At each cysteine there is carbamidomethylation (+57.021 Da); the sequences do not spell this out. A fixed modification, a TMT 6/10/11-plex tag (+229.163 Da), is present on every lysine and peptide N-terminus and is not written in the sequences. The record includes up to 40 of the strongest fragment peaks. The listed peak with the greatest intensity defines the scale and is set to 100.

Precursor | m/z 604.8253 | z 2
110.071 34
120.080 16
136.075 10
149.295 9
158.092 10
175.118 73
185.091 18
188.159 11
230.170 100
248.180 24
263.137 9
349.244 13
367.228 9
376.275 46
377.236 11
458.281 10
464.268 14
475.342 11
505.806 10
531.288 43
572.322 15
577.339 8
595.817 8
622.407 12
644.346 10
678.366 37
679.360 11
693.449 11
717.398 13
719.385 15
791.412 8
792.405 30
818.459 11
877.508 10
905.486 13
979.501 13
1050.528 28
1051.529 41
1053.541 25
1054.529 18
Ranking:
* FSVDNLER	almost certain, 99%
Calculated mass: 1207.6400 Da; Mass error: -3.3 ppm; Intensity explained: 45%; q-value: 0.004; Precursor neutral mass: 1207.636 Da; Termini: one end was not made by the enzyme; Order taken from the database: V3-D4
Identified fragments:
120.080  imm F
158.092  y1-NH3
175.118  y1
230.170  intact tag
349.244  a1
377.236  b1
464.268  b2
531.288  y4
595.817  parent-H2O++
678.366  b4
792.405  b5
905.486  b6

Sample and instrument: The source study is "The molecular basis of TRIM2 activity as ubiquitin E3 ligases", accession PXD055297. Organisms in this study: Homo sapiens and Mus musculus. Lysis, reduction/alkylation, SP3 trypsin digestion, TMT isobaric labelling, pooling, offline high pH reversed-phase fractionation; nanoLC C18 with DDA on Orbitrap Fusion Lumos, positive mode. Protease for the digest: trypsin. Acquired with HCD fragmentation.